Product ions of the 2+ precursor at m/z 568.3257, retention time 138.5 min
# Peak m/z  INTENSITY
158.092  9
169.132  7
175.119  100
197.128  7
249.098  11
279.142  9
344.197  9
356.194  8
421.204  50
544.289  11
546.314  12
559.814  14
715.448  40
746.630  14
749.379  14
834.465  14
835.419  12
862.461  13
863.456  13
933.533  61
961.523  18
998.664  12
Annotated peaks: 175.119 (y1), 715.448 (y6), 421.204 (b4), 749.379 (b7), 862.461 (b8), 961.523 (b9), 158.092 (y1-17), 835.419 (y7-17), 834.465 (a8), 933.533 (a9), 559.814 (p-17^2)
Possible identities:
1) IGLDTNILVR, carrying a sodium ion in place of a proton (+21.982 Da) at an undetermined site, probability 0.35
2) MFTGVGRLVR, probability 0.05
Observed mass: 1134.637 Da

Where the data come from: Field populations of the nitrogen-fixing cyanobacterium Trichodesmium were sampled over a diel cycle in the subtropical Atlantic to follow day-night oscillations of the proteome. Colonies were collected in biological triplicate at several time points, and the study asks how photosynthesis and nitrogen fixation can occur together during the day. Digestion enzyme: trypsin. The data come from Q Exactive HF.